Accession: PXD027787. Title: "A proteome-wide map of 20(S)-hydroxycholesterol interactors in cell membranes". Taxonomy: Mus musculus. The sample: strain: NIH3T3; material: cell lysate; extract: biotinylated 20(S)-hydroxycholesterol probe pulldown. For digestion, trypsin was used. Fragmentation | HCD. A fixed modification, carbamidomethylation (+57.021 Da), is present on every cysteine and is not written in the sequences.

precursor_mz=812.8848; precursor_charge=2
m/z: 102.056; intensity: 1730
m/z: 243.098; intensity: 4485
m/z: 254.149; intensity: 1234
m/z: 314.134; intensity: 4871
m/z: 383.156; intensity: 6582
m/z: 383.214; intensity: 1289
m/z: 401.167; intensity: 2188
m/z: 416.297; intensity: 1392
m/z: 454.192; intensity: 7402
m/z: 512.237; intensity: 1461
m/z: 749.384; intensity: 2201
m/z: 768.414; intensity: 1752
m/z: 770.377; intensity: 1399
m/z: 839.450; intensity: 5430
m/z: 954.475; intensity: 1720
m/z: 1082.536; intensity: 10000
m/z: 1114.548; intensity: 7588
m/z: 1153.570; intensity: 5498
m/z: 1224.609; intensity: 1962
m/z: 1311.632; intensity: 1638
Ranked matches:
#1 (ac)-AEASAAGADAGSAVAAHR (99%)
Formula: C65H105N23O26
Precursor mass error: -3.1 ppm
Matched intensity: 79%
From protein: E3 ubiquitin-protein ligase RNF115 (Rnf115, Q9D0C1)
Taxon: Mus musculus
Measured neutral mass: 1623.755 Da
Interpreted peaks: 102.056 (imm. E) | 243.098 (b2) | 314.134 (b3) | 383.156 (b4-H2O) | 383.214 (y3) | 401.167 (b4) | 454.192 (b5-H2O) | 768.414 (y8) | 839.450 (y9) | 954.475 (y10) | 1082.536 (y12) | 1153.570 (y13) | 1224.609 (y14) | 1311.632 (y15)